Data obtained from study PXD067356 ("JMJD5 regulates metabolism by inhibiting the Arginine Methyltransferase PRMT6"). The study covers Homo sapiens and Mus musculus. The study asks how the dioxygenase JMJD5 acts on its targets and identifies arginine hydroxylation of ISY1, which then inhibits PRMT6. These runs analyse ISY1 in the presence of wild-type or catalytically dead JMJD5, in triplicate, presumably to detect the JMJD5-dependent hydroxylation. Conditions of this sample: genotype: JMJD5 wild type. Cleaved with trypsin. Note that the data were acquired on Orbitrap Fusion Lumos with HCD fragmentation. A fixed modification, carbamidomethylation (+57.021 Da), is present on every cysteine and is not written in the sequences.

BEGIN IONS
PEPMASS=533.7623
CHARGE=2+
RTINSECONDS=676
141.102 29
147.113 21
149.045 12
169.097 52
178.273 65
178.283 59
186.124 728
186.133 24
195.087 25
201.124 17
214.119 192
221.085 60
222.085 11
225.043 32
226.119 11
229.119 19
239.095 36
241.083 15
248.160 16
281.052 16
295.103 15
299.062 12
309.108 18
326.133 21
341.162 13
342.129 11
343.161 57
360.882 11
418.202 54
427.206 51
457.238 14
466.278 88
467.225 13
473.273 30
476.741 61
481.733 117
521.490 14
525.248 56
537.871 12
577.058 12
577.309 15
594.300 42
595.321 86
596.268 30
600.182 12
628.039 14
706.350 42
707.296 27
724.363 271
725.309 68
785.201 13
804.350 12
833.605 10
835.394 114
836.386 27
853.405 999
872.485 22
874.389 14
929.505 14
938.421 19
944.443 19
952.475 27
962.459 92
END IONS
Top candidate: NVEEEYRK
Confidence: 0.99
Modified residues: none
Monoisotopic mass: 1065.5091 Da
Error: +0.9 ppm
Share of listed intensity explained: 72%
Backbone bonds with an ion: 6 of 7
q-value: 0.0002
Fragment matches:
ion	m/z
y1	147.113
y3	466.278
y4	595.321
y5	724.363
y6	853.405
y6^2	427.206
y7	952.475
y7^2	476.741
b2	214.119
b3	343.161
y4-18	577.309
y5-18	706.350
y6-18	835.394
y6-17	836.386
y6-18^2	418.202
b3-17	326.133
a2	186.124
precursor-17^2	525.248
int VE-28	201.124
int VE	229.119